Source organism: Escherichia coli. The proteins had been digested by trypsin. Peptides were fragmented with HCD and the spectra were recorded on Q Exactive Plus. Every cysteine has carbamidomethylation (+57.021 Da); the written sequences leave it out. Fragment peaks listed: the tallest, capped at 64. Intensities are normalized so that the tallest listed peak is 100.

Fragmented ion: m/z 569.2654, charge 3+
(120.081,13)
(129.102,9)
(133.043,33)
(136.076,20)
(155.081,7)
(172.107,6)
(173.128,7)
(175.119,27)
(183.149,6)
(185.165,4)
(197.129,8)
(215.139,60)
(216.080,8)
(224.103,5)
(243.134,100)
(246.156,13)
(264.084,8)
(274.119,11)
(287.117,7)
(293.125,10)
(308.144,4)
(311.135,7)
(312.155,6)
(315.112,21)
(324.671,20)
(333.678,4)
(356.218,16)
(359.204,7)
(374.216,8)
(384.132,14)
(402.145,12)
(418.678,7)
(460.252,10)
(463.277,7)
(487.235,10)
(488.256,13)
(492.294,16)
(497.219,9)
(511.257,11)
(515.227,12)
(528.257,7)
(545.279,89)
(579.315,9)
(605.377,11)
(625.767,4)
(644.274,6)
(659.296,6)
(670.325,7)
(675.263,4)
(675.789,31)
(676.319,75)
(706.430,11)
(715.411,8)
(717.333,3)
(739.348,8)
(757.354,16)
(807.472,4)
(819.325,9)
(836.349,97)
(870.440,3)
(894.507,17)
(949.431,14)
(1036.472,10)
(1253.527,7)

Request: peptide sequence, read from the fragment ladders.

Precursor at m/z 569.2654 and 3+, hence neutral mass 1704.774 Da.

y fragments, read from the C-terminus, starting with one water and one proton (19.018):
y1 175.119: +156.101 = R
y2 246.156: +71.037 = A
y3 374.216: +128.060 = Q
y4 488.256: +114.040 = N
y5 545.279: +57.023 = G
y6 676.319: +131.040 = M
y7 836.349: +160.030 = C(+57.02)
y8 949.431: +113.082 = L/I
y9 1036.472: +87.041 = S
y11 1253.527: +217.055 = a gap, perhaps C(+57.02) + G
Whole peptide (MH+) minus the last y ion: 452.25 = an unresolved gap

b ions, from the N-terminus, starting at a proton (1.007):
b2 243.134: +242.127 = a gap, perhaps E + L/I, or K + N
b3 356.218: +113.084 = L/I
b(n) 670.325: +314.107 = an unresolved gap
b(n) 757.354: +87.029 = S
b(n) 870.440: +113.086 = L/I

Given the precursor mass, the b ion at 356.218 and the y ion at 1253.527 break bonds that are 97.04 apart: P

Putting the steps together: {242.127}LP{217.055}SLCMGNQAR. This is not a full sequence. Leu and Ile weigh the same, so both are written L.

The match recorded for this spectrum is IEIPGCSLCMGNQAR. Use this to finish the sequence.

IE accounts for the 242.127 gap (calc. 242.127).
GC[Carbamidomethyl] accounts for the 217.055 gap (calc. 217.052).
Whole peptide: calculated 1704.775 Da, measured 1704.774.

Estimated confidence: confident
Labelled peaks: 133.043 (immonium C(cam)); 155.081 (PG internal); 175.119 (y1); 215.139 (a2); 243.134 (b2); 246.156 (y2); 274.119 (LC internal); 315.112 (PGC internal); 356.218 (b3); 374.216 (y3); 402.145 (PGCS internal); 418.678 (y7++); 488.256 (y4); 515.227 (PGCSL internal); 528.257 (y5-NH3); 545.279 (y5); 659.296 (y6-NH3); 670.325 (b6); 675.263 (PGCSLC internal); 675.789 (y12++); 676.319 (y6); 739.348 (b7-H2O); 757.354 (b7); 819.325 (y7-NH3); 836.349 (y7); 870.440 (b8); 949.431 (y8); 1036.472 (y9); 1253.527 (y11)
Another precursor seems to contribute: EISTTIAFVR (2+, m/z 568.82): 492.294 (y4); 605.377 (y5); 807.472 (y7); 894.507 (y8)